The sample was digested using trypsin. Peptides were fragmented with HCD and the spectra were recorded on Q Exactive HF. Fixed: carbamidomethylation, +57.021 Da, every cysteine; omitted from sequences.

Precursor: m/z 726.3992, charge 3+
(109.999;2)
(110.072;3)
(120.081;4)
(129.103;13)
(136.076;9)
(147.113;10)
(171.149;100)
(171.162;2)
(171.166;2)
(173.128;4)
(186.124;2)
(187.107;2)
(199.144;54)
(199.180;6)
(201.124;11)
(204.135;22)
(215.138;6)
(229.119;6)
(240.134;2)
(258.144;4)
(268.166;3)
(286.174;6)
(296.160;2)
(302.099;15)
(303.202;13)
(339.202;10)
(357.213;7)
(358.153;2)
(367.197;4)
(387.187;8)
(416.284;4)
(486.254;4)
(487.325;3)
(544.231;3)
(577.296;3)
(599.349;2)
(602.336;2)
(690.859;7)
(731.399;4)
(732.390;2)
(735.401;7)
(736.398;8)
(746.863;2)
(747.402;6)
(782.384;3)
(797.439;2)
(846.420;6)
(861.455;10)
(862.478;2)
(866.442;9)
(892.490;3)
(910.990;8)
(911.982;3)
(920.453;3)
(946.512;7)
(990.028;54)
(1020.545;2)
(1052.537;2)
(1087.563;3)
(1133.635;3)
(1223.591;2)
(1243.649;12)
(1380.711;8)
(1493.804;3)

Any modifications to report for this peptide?
No, none to report.

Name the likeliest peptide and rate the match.
VVSAVEVLHGVQIDEDALVGK 0.99

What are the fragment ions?
immonium H = 110.072, y1-H2O = 129.103, y1 = 147.113, a2 = 171.149, y2-H2O = 186.124, y2-NH3 = 187.107, b2 = 199.144, int. VE-CO = 201.124, y2 = 204.135, int. VE = 229.119, int. VSA-H2O = 240.134, int. VSA = 258.144, b3-H2O = 268.166, b3 = 286.174, y3 = 303.202, b4-H2O = 339.202, b4 = 357.213, int. SAVE = 387.187, y4 = 416.284, y5 = 487.325, y13^2 = 690.859, y7 = 731.399, y14^2 = 747.402, y8 = 846.420, y16^2 = 861.455, y17^2 = 910.990, y18^2 = 946.512, y19^2 = 990.028, y10 = 1087.563, y12 = 1243.649, y13 = 1380.711, y14 = 1493.804

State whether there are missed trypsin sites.
Zero missed sites.

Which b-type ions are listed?
b2, b3 and b4.

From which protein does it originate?
At3g26990 (At3g26990, Q66GK1), residues 163 to 183 (shared; other genes: 5).